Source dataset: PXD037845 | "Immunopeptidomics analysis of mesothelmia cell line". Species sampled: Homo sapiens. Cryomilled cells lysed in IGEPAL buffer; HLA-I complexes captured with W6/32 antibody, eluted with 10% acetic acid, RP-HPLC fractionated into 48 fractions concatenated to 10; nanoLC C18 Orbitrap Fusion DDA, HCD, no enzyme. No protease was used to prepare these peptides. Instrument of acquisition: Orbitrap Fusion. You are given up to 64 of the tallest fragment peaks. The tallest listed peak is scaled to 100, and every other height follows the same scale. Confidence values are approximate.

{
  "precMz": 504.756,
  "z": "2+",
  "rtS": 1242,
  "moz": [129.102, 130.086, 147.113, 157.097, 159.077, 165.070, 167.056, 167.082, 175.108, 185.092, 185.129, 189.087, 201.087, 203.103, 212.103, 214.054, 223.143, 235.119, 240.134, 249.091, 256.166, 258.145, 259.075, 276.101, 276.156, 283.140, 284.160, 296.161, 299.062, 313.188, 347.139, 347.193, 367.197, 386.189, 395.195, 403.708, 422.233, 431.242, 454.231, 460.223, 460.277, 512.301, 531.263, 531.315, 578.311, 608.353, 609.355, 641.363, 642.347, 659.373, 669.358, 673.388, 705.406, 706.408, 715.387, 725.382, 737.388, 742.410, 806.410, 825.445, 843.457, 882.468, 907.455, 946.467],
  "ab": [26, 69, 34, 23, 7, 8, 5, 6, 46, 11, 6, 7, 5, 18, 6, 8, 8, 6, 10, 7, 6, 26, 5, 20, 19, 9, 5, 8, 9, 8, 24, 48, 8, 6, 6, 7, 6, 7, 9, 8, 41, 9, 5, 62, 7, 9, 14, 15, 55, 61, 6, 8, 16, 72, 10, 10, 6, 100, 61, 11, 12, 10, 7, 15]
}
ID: TTM(+15.99)QALAEK
Match confidence: 99%
Modified residues: oxidation on M3; Chemical formula: C41H73N11O16S; Intensity explained: 70%; Bonds covered: 8 of 8; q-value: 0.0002; Measured neutral mass: 1007.497 Da
Fragment ions:
  147.113 y_1
  276.156 y_2
  347.193 y_3
  460.277 y_4
  531.315 y_5
  659.373 y_6
  806.410 y_7
  403.708 y_7²⁺
  907.455 y_8
  454.231 y_8²⁺
  203.103 b_2
  129.102 y_1-H2O
  130.086 y_1-NH3
  258.145 y_2-H2O
  641.363 y_6-H2O
  642.347 y_6-NH3
  742.410 y_7-CH4SO
  395.195 y_7-NH3²⁺
  843.457 y_8-CH4SO
  422.233 y_8-CH4SO²⁺
  185.092 b_2-H2O
  669.358 b_7-CH4SO
  175.108 a_2
  185.129 int AL
  201.087 int AE
  249.091 int TM(+15.99)
  256.166 int ALA
  276.101 int M(+15.99)Q
  313.188 int QAL
  347.139 int M(+15.99)QA
  460.223 int M(+15.99)QAL